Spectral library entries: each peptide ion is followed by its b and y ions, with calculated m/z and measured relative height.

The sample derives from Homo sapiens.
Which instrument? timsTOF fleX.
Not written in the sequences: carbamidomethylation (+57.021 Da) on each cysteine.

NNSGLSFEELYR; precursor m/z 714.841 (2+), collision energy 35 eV
[849.374, 16.9%](b8) [856.420, 23.6%](y6) [943.452, 100.0%](y7) [1056.536, 11.1%](y8) [1113.557, 19.6%](y9)
[1200.589, 24.0%](y10)

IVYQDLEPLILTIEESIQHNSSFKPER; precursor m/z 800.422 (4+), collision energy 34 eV
[779.884, 19.5%](y13^2) [861.435, 32.5%](b7) [900.947, 100.0%](y15^2) [951.471, 41.5%](y16^2) [958.488, 21.1%](b8)
[1008.013, 59.3%](y17^2) [1064.555, 60.2%](y18^2) [1071.572, 36.6%](b9) [1169.624, 45.5%](y20^2) [1184.656, 8.9%](b10)
[1229.602, 8.1%](y10)

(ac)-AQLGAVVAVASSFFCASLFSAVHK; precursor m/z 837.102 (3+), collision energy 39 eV
[483.256, 65.8%](b5) [688.378, 61.6%](y6) [750.869, 78.1%](y13^2) [801.462, 84.9%](y7) [879.438, 15.1%](y16^2)
[888.494, 15.1%](y8) [914.956, 31.5%](y17^2) [922.536, 35.6%](b10) [959.531, 52.1%](y9) [964.490, 100.0%](y18^2)
[1014.025, 82.2%](y19^2) [1049.543, 91.8%](y20^2) [1078.054, 98.6%](y21^2) [1119.562, 82.2%](y10) [1134.596, 95.9%](y22^2)

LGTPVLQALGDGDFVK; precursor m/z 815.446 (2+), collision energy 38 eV
[680.325, 100.0%](y6) [850.430, 81.3%](y8) [893.545, 49.1%](b9) [921.468, 93.2%](y9) [1049.526, 71.2%](y10)
[1065.594, 18.6%](b11) [1162.610, 61.0%](y11)

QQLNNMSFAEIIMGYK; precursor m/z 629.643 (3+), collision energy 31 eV
[702.339, 52.6%](y12^2) [759.360, 64.1%](y13^2) [816.367, 53.9%](b7) [853.449, 44.9%](y7) [879.931, 26.9%](y15^2)
[924.486, 61.5%](y8) [963.435, 12.8%](b8) [1071.554, 100.0%](y9) [1158.586, 34.6%](y10)

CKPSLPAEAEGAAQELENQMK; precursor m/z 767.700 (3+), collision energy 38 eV
[754.392, 43.6%](b7) [762.381, 42.6%](y6) [883.434, 61.7%](b8) [891.422, 51.1%](b17^2) [891.424, 27.7%](y7)
[954.471, 14.9%](b9) [1006.983, 63.8%](y19^2) [1019.483, 45.8%](y8) [1083.514, 80.9%](b10) [1090.520, 100.0%](y9)
[1161.557, 51.1%](y10)

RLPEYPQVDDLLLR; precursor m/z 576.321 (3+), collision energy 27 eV
[744.425, 82.5%](y6) [843.493, 26.3%](y7) [884.462, 80.7%](b7) [971.552, 40.4%](y8) [983.531, 100.0%](b8)
[1068.605, 64.9%](y9) [1098.558, 17.5%](b9)

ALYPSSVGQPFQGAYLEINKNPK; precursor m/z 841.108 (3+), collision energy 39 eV
[842.473, 78.2%](y7) [902.473, 80.0%](y16^2) [903.457, 100.0%](b9) [952.007, 70.9%](y17^2) [955.557, 67.3%](y8)
[995.523, 92.7%](y18^2) [1039.039, 21.8%](y19^2) [1087.566, 74.5%](y20^2) [1118.620, 60.0%](y9) [1225.639, 45.4%](y22^2)